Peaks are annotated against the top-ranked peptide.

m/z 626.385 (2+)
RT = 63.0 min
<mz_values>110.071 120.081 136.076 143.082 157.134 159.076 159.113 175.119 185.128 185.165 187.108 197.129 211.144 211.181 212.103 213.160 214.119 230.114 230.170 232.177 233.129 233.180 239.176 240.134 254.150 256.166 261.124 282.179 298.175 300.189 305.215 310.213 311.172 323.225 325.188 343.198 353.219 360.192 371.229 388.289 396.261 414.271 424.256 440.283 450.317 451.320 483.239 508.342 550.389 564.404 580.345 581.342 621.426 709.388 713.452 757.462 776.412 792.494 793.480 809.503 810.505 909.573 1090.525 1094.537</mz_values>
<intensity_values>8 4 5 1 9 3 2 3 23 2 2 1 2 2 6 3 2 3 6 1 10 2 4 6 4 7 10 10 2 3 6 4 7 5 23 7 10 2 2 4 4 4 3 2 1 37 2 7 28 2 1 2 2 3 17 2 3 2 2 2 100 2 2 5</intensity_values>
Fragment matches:
- 136.076: imm. Y
- 143.082: int. AA
- 157.134: a2
- 159.076: int. AS
- 159.113: int. SV-CO
- 185.128: b2
- 187.108: int. SV
- 197.129: int. VP
- 212.103: int. AAS-H2O
- 230.114: int. AAS
- 233.129: int. PY-CO
- 256.166: b3
- 261.124: int. PY
- 305.215: tag ion
- 325.188: b4-H2O
- 343.198: b4
- 360.192: int. VPY
- 424.256: b5-H2O
- 451.320: y1
- 550.389: y2
- 713.452: y3
- 792.494: y4-H2O
- 793.480: y4-NH3
- 810.505: y4
- 909.573: y5
Peptide matches:
  LAASVPYVK(tmtpro) - 99%
Mods: a TMTpro tag on K9; Theoretical neutral mass: 1250.7559 Da; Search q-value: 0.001; Protein match: Exportin 7 (Xpo7, F1LQM9); Protein positions: 388-396; Precursor neutral mass: 1250.755 Da

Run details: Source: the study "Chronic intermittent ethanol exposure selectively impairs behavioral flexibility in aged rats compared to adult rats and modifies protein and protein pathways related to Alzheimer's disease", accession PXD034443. This one is from Rattus norvegicus. Experimental condition: material: hippocampus; time: young adult (8 weeks old at start); tmt mix: ethanol gavage and water gavage rats; fraction: 5. Protease used: trypsin. Data were collected on Q Exactive HF.